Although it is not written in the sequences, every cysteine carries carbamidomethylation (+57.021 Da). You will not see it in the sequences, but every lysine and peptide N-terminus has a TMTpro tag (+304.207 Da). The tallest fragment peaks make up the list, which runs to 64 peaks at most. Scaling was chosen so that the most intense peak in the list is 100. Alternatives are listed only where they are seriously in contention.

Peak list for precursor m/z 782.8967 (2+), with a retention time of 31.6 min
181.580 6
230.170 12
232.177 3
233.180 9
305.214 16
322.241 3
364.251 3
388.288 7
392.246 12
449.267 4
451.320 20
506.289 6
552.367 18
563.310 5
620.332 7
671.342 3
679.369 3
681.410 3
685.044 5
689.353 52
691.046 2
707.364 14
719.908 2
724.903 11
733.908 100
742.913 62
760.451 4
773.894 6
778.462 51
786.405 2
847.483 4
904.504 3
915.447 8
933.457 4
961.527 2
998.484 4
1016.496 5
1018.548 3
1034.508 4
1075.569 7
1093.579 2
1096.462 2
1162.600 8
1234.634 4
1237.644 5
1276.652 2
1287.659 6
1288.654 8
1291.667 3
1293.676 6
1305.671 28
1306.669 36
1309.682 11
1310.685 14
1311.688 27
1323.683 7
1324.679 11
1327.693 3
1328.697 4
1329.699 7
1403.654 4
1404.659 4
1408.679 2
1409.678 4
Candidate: SGGGGS[Phospho]PETK, 0.99
Modified residues: phosphorylation on S6; Monoisotopic mass: 1563.7791 Da; Error: -0.2 ppm; Intensity explained: 49%; Protein: Xylosyltransferase 1 (Xylt1, Q811B1); Residues: 235-244; Observed mass: 1563.779 Da; Residues the ladder does not order: none
Explained peaks: 733.908 is precursor-H3PO4++ | 689.353 is b6-H3PO4+ | 778.462 is y4+ | 451.320 is y1+ | 552.367 is y2+ | 305.214 is tag ion | 392.246 is b1+ | 915.447 is b8-H3PO4+ | 620.332 is b5+ | 1075.569 is y9-H3PO4+ | 773.894 is precursor-H2O++ | 506.289 is b3+ | 1016.496 is b9-H3PO4+ | 563.310 is b4+ | 760.451 is y4-H2O+ | 449.267 is b2+ | 847.483 is y5-H3PO4+ | 681.410 is y3+ | 1018.548 is y8-H3PO4+ | 364.251 is a1+ | 904.504 is y6-H3PO4+ | 961.527 is y7-H3PO4+ | 1096.462 is b9-H2O+ | 786.405 is b7-H3PO4+

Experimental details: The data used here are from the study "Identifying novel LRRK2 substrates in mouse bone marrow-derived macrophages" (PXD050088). Material from Mus musculus was analysed. The sample: material: bone marrow-derived macrophages. Proteins were digested with trypsin. Mass spectrometer Orbitrap Eclipse, fragmentation HCD.